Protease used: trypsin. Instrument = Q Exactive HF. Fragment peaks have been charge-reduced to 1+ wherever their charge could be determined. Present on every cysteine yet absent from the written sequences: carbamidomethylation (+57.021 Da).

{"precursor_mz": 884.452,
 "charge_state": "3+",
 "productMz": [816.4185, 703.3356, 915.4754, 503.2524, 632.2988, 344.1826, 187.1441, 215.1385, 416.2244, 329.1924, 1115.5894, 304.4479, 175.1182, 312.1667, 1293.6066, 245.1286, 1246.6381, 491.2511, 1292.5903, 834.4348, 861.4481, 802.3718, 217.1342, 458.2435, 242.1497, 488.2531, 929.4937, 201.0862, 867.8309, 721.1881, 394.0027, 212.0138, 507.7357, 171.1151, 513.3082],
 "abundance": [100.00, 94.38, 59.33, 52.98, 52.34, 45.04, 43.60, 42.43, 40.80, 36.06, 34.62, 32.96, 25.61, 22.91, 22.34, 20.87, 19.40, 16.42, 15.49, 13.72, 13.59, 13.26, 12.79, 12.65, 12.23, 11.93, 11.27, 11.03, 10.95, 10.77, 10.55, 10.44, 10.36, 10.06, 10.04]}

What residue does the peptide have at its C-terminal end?
Arginine (R)

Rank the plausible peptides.
1. TLEFPFVNGSAEIMSLVLAESSPGR 99%

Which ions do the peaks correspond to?
y1 175.1182, a2 187.1441, internal AE 201.0862, b2 215.1385, internal FP-CO 217.1342, internal FP 245.1286, y3-NH3 312.1667, y3 329.1924, b3 344.1826, y4 416.2244, y9++ 458.2435, b4 491.2511, y5 503.2524, y6 632.2988, y7 703.3356, y8 816.4185, b7 834.4348, y9 915.4754, y11 1115.5894, y12 1246.6381, b12 1292.5903

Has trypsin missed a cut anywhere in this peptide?
Missed sites: 0.